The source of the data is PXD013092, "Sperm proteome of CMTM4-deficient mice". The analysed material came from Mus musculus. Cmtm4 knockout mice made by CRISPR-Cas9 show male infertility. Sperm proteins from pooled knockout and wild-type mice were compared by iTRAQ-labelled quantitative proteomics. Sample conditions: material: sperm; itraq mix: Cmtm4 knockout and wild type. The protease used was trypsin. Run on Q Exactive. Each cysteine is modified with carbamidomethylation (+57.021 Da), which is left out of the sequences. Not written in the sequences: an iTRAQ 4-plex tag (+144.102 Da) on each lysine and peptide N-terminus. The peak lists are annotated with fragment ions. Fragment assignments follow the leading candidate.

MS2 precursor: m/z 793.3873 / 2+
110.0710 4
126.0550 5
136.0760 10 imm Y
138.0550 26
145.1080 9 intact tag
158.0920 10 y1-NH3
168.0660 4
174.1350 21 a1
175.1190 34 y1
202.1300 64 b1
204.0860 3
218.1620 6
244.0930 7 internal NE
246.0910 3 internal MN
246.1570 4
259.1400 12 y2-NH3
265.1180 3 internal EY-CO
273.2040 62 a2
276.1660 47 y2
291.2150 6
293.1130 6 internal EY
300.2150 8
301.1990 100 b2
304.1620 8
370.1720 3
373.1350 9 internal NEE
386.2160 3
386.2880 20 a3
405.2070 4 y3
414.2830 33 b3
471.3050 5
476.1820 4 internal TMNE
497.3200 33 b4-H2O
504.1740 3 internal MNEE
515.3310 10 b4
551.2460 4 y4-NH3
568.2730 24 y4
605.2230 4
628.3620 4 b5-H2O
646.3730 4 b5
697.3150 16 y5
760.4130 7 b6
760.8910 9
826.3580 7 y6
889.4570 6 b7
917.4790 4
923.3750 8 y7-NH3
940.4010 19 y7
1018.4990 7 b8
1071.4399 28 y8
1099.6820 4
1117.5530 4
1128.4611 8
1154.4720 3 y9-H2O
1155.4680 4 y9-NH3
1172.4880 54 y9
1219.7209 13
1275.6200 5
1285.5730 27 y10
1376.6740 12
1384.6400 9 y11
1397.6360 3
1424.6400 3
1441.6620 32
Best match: GVITMNEEYETR
Confidence: 99%
Other candidates: none in contention
Calculated monoisotopic mass: 1584.7576 Da; Bonds covered: 11 of 11; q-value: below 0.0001; Organism: Mus musculus; Stretches of unproven order: none